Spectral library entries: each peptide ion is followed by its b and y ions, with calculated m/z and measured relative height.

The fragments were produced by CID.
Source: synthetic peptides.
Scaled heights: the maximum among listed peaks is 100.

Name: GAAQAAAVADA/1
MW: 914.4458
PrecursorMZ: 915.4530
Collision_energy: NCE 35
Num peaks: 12
328.162 1 b(4)
399.199 3 b(5)
470.236 10 b(6)
517.262 3 y(6)
541.273 21 b(7)
588.299 3 y(7)
640.341 97 b(8)
711.378 80 b(9)
716.357 5 y(8)
787.394 5 y(9)
826.405 100 b(10)
858.432 2 y(10)

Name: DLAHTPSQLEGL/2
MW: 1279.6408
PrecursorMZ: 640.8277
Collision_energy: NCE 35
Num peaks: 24
189.123 4 y(2)
229.118 2 b(2)
300.155 9 b(3)
318.166 8 y(3)
425.706 2 b(8)^2+
431.250 13 y(4)
437.214 2 b(4)
482.248 26 b(9)^2+
491.254 2 y(9)^2+
526.772 3 y(10)^2+
538.262 30 b(5)
546.770 100 b(10)^2+
559.309 5 y(5)
575.280 87 b(11)^2+
583.314 2 y(11)^2+
722.347 6 b(7)
743.393 6 y(7)
844.441 3 y(8)
850.405 29 b(8)
963.489 38 b(9)
981.500 3 y(9)
1052.537 4 y(10)
1092.532 31 b(10)
1149.553 5 b(11)

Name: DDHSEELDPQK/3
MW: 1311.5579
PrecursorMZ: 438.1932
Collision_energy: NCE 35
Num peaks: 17
147.113 3 y(1)
186.616 6 y(3)^2+
244.129 11 y(4)^2+
292.601 6 b(5)^2+
300.671 17 y(5)^2+
357.122 33 b(6)^2+
372.224 86 y(3)
413.664 44 b(7)^2+
471.178 100 b(8)^2+
473.230 3 y(8)^2+
487.251 69 y(4)
584.195 31 b(5)
600.335 31 y(5)
713.237 33 b(6)
729.378 6 y(6)
826.321 6 b(7)
941.348 6 b(8)